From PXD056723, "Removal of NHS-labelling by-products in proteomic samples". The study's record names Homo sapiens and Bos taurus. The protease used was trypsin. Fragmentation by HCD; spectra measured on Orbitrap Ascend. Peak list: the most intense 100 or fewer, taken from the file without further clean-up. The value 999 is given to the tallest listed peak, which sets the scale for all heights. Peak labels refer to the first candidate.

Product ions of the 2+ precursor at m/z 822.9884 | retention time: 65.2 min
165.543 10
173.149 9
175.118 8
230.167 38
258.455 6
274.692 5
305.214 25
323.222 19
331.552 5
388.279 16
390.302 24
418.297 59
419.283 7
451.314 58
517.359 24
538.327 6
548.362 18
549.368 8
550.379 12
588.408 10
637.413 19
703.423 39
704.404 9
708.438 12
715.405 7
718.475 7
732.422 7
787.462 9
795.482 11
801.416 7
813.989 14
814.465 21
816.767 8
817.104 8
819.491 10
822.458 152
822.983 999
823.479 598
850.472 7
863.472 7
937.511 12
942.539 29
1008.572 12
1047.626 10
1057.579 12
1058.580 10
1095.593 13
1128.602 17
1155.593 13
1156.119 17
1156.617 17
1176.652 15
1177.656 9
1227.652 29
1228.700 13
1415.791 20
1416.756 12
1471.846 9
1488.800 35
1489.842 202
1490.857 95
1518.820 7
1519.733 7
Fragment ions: 451.314 is y1 | 550.379 is y2 | 637.413 is y3 | 708.438 is y4 | 795.482 is y5 | 942.539 is y6 | 1057.579 is y7 | 1128.602 is y8 | 418.297 is b1 | 517.359 is b2 | 588.408 is b3 | 703.423 is b4 | 937.511 is b6 | 1008.572 is b7 | 1095.593 is b8 | 1176.652 is b9-H2O | 390.302 is a1 | 813.989 is p-H2O²⁺ | 814.465 is p-NH3²⁺ | 822.983 is p²⁺ | 305.214 is tag ion | 823.479 is p²⁺+i | 1058.580 is y7+i | 1177.656 is b9-H2O+i
Putative peptide: (+304.21)-IVADFSASVK(+304.21) - 0.99
Mods: a TMTpro tag on the N-terminus and a TMTpro tag on K10
Elemental formula: C63[13C]14H127N13[15N]4O21
Calculated mass: 1643.9744 Da
Matched intensity: 70%
Backbone bonds with an ion: 9 of 9
Precursor neutral mass: 1643.962 Da
Residues whose order the peaks leave open: none